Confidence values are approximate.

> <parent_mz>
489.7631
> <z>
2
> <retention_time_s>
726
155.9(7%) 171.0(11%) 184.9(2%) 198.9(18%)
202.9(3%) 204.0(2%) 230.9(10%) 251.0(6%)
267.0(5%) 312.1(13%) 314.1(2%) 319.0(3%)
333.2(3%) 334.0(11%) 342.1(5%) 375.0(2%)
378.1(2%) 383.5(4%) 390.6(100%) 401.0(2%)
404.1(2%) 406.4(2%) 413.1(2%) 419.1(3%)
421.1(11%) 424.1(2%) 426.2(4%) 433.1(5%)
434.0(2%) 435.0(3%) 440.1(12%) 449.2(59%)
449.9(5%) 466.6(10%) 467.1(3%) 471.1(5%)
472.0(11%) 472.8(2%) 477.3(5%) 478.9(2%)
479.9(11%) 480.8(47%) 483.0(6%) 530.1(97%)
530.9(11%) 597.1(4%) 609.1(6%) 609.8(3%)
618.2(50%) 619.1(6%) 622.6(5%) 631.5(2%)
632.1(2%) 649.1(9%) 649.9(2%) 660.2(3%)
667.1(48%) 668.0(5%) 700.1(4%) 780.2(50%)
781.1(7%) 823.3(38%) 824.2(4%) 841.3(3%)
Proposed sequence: VVLHPNYH (secure)
Formula: C46H67N13O11; Mass error: +3.4 ppm; Matched intensity: 73%; Backbone bonds with an ion: 7 of 7; Protein: Haptoglobin-related protein (HPR, P00739); Location: 178-185; Taxon: Homo sapiens; Precursor neutral mass: 977.512 Da; Peptide ends: one end was not made by the enzyme
Marked peaks:
155.9  y1+
171.0  a2+
198.9  b2+
312.1  b3+
319.0  y2+
334.0  y5++
390.6  y6++
421.1  a4+
433.1  y3+
434.0  y3+ M+1
440.1  y7++
449.2  b4+
480.8  precursor-H2O++
530.1  y4+
530.9  y4+ M+1
649.1  y5-H2O+
660.2  b6+
667.1  y5+
668.0  y5+ M+1
780.2  y6+
781.1  y6+ M+1
823.3  b7+
824.2  b7+ M+1

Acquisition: Sample source (organism): Homo sapiens. The peptides come from proteins digested with trypsin. Data were collected on LTQ Orbitrap Velos. Fragment tolerance: 0.5 m/z.